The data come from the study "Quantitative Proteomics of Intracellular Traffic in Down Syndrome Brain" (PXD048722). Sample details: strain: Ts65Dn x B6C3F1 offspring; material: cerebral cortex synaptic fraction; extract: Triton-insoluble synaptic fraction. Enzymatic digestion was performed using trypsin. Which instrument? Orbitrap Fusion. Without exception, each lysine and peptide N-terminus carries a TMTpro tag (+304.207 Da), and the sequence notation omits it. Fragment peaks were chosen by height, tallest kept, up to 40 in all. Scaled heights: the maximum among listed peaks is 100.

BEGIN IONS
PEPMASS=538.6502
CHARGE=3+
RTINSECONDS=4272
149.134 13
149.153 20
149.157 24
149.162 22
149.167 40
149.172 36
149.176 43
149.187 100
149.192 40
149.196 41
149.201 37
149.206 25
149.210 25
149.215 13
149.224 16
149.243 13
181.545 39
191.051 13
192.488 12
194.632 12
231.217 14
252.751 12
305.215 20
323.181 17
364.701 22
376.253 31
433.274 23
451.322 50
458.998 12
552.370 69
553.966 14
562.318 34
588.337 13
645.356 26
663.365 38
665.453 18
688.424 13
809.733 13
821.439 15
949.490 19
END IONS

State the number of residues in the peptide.
10 residues.

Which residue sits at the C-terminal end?
Lysine (K)

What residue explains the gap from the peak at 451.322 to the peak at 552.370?
The observed gap, 101.048, agrees with the residue mass of threonine (T), 101.048.

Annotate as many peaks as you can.
451.322 → y1
552.370 → y2
665.453 → y3
376.253 → b1
433.274 → b2
562.318 → b3
663.365 → b4
821.439 → b6
949.490 → b7
645.356 → b4-18
305.215 → intact tag

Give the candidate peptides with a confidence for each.
AGETTGQLTK
Confidence: almost certain, 99%